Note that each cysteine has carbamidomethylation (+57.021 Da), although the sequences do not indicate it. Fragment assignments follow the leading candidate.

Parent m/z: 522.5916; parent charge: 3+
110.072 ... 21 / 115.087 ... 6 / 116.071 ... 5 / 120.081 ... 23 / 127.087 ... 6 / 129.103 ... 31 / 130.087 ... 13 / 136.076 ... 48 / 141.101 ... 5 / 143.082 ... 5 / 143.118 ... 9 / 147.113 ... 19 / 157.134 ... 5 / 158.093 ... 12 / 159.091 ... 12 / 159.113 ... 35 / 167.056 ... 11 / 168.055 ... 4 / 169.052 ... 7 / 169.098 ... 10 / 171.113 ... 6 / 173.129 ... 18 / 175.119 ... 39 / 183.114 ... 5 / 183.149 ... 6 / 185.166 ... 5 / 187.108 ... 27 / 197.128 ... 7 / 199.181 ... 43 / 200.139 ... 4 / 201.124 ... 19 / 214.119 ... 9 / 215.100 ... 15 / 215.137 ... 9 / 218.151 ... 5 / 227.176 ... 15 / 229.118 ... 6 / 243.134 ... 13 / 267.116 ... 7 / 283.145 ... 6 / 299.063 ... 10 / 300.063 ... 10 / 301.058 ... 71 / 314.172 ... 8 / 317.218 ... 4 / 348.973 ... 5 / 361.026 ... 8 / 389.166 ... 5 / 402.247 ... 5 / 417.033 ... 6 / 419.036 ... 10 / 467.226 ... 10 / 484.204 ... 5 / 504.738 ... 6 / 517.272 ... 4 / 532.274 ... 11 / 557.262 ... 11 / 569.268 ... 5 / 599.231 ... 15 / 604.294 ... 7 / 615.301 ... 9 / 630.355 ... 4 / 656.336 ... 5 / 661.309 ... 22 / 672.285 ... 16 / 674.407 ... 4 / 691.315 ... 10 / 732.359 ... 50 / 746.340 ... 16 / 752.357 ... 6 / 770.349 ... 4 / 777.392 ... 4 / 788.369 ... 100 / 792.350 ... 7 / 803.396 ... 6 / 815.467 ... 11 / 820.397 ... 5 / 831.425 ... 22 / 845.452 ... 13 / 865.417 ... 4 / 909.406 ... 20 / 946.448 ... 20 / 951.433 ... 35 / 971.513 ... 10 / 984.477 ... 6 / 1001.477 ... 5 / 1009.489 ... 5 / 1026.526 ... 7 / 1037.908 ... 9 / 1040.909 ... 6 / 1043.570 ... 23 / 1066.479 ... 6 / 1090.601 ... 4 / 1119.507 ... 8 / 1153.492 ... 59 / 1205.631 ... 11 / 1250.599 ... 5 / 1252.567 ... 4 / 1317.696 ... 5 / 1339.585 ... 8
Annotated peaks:
mz,ion
175.119,y1+
467.226,y3+
691.315,y5+
788.369,y6+
951.433,y7+
1153.492,y9+
1252.567,y10+
1339.585,y11+
227.176,b2+
158.093,y1-NH3+
199.181,a2+
389.166,int(SVSD)
110.072,imm H
136.076,imm Y
Best match: ILSVSDYPSHYER (very strong, 99%)
Modified residues: none
Theoretical neutral mass: 1564.7522 Da
Share of listed intensity explained: 30%
Backbone bonds with an ion: 8 of 12
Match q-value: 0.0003
Organism: Enterobacter cloacae
Precursor neutral mass: 1564.753 Da

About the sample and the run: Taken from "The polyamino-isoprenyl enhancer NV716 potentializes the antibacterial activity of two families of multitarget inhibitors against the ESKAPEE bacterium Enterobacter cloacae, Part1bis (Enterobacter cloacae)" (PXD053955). Material from Enterobacter cloacae was analysed. The sample: strain: ATCC 23355; material: cell lysate; extract: streptavidin enrichment of click-labelled proteins. Digest: trypsin. The data come from Q Exactive Plus. Charge deconvolution was applied to those fragments whose charge was readable.